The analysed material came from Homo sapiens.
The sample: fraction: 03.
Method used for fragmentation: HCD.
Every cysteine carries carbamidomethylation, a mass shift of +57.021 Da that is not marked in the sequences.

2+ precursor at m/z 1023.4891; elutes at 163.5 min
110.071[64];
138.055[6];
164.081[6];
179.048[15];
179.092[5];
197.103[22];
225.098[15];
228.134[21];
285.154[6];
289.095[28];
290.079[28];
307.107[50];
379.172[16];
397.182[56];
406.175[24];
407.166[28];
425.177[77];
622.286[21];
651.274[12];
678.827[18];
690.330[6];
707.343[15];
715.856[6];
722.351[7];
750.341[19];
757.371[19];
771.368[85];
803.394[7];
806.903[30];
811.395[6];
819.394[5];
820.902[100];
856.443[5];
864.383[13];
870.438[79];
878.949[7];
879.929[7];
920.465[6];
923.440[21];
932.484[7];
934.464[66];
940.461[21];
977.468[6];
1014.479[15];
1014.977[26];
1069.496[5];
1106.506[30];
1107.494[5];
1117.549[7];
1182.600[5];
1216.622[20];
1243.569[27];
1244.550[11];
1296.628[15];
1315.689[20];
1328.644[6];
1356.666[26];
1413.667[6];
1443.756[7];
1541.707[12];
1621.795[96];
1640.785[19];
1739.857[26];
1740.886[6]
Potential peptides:
1. AESHPEVNIEHLGQVVQC - 99%
Calculated monoisotopic mass: 2044.9636 Da | Intensity explained: 86% | Species: Homo sapiens | Stretches of unproven order: A1-E2, P5-E6
Peak assignments: 110.071 imm(H); 179.048 y_1; 197.103 internal-SH-CO; 225.098 internal-SH; 228.134 internal-NI; 285.154 internal-GQV; 289.095 y_2-H2O; 290.079 y_2-NH3; 307.107 y_2; 397.182 a_4; 406.175 y_3; 407.166 b_4-H2O; 425.177 b_4; 622.286 b_11²⁺; 651.274 b_6; 678.827 b_12²⁺; 690.330 y_6; 707.343 b_13²⁺; 750.341 b_7; 771.368 b_14²⁺; 803.394 y_7; 811.395 y_14²⁺; 820.902 b_15²⁺; 864.383 b_8; 870.438 b_16²⁺; 879.929 y_15²⁺; 923.440 y_16²⁺; 934.464 b_17²⁺; 940.461 y_8; 977.468 b_9; 1014.479 precursor-H2O²⁺; 1014.977 precursor-NH3²⁺; 1069.496 y_9; 1106.506 b_10; 1182.600 y_10; 1243.569 b_11; 1296.628 y_11; 1356.666 b_12; 1413.667 b_13; 1541.707 b_14; 1621.795 y_14; 1640.785 b_15; 1739.857 b_16